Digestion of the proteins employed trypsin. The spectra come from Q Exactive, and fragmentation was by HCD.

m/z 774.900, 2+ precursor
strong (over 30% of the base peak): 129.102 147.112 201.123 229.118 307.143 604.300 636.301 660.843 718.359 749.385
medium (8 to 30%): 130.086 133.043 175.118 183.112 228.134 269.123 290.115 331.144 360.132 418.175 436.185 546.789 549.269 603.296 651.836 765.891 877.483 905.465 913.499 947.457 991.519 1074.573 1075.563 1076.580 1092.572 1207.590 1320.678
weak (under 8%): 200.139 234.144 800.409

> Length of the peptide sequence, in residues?
Residues: 13.

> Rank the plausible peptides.
IDLDTNKLSIEC(+57.02)K, probability 99%

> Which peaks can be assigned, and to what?
129.102 y1-H2O, 130.086 y1-NH3, 133.043 imm C(cam), 147.112 y1, 201.123 a2, 229.118 b2, 290.115 y2-NH3, 307.143 y2, 418.175 y3-H2O, 436.185 y3, 546.789 y9 2+, 549.269 y4, 604.300 y10 2+, 636.301 y5, 651.836 y11-H2O 2+, 660.843 y11 2+, 718.359 y12 2+, 749.385 y6, 765.891 prec-H2O 2+, 800.409 b7, 877.483 y7, 913.499 b8, 991.519 y8, 1092.572 y9, 1207.590 y10, 1320.678 y11

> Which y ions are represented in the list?
y1, y2, y3, y4, y5, y6, y7, y8, y9, y10, y11 and y12.